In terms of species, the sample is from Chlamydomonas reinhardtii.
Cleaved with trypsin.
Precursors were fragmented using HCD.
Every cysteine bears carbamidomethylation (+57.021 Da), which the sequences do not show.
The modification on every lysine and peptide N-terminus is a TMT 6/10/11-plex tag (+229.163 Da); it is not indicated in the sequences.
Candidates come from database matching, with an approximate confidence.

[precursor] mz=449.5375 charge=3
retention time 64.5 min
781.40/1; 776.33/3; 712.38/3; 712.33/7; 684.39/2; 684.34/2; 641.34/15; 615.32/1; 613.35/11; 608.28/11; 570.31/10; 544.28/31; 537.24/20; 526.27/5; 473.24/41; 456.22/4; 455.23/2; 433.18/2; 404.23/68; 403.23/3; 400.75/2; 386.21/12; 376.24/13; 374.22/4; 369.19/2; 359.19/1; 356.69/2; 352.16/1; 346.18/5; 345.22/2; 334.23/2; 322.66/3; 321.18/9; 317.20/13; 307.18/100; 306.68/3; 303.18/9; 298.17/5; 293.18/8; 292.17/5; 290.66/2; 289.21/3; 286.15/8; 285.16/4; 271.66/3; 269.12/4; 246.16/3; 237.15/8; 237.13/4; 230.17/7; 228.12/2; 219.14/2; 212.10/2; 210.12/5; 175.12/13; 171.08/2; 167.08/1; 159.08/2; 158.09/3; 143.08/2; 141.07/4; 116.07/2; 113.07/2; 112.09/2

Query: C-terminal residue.
R (arginine).

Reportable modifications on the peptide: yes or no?
Yes, it is modified: phosphorylation on S4 and oxidation on M8.

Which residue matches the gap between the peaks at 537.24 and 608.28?
For a gap of 71.04, the match is alanine (A), with residue mass 71.04.

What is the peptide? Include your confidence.
SSPS[+79.9663]AASM[+15.9949]QR (95%)

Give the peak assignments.
175.12 is y1+; 303.18 is y2+; 537.24 is y4+; 269.12 is y4++; 608.28 is y5+; 317.20 is b1+; 404.23 is b2+; 158.09 is y1-NH3+; 285.16 is y2-H2O+; 286.15 is y2-NH3+; 386.21 is y3-CH4SO+; 433.18 is y3-NH3+; 473.24 is y4-CH4SO+; 237.13 is y4-CH4SO++; 544.28 is y5-CH4SO+; 615.32 is y6-CH4SO+; 570.31 is b4-H3PO4+; 641.34 is b5-H3PO4+; 712.38 is b6-H3PO4+; 289.21 is a1+; 376.24 is a2+; 112.09 is immonium R-NH3; 230.17 is cleaved tag

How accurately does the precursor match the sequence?
Error in ppm: +0.5 (calculated m/z 449.5373).